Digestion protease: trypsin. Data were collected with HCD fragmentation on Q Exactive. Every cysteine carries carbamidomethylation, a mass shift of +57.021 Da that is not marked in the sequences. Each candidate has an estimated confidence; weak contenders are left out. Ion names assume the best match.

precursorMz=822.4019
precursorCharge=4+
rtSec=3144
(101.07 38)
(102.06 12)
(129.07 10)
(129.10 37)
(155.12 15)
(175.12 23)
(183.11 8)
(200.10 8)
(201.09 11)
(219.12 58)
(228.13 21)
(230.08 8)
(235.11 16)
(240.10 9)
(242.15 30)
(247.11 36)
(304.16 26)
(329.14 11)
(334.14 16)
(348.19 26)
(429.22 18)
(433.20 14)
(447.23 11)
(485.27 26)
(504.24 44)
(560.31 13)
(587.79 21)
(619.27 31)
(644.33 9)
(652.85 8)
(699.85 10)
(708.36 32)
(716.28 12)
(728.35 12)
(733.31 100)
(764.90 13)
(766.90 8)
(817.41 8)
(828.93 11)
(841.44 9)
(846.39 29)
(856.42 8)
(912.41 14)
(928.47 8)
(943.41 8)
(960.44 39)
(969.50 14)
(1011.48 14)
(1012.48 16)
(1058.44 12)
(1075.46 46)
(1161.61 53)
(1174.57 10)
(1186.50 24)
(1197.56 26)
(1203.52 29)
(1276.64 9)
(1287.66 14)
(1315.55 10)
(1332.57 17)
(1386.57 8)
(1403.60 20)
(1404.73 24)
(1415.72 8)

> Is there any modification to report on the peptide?
Reportable modification: yes; oxidation on M1.

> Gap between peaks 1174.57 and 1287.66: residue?
The match is leucine or isoleucine (L/I): gap 113.09, residue mass 113.08.

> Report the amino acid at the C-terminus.
Residue: arginine (R).

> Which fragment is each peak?
y(1) 175.12; y(2) 304.16; y(3) 433.20; y(4) 504.24; y(5) 619.27; y(6) 733.31; y(7) 846.39; y(8) 960.44; y(9) 1075.46; y(10) 1203.52; y(11) 1332.57; y(12) 1403.60; b(2) 247.11; b(3) 334.14; b(4) 447.23; b(5) 560.31; b(7) 817.41; b(10) 1174.57; b(10)++ 587.79; b(11) 1287.66; b(11)++ 644.33; b(12) 1415.72; b(12)++ 708.36; b(13)++ 764.90; b(14)++ 828.93; y(6)-NH3 716.28; y(8)-NH3 943.41; y(9)-NH3 1058.44; y(10)-NH3 1186.50; y(12)-NH3 1386.57; b(2)-CH4SO 183.11; b(4)-H2O 429.22; b(8)-NH3 928.47; b(12)-NH3++ 699.85; b(17)-NH3++ 969.50; a(2) 219.12; QA internal 200.10; AE internal 201.09; QV internal 228.13; ND internal 230.08; LQ internal 242.15; QAE internal 329.14; immonium Q 101.07; immonium E 102.06

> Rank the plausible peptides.
M[+15.9949]VSLLQEKNDLQLQVQAEQDNLNDAEER
Chance of being right: 99%

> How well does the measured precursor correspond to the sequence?
The error is +0.1 ppm relative to the theoretical m/z of 822.4019.

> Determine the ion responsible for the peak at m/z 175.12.
At m/z 175.12: y(1), corresponding to the last residue (R), charge 1+.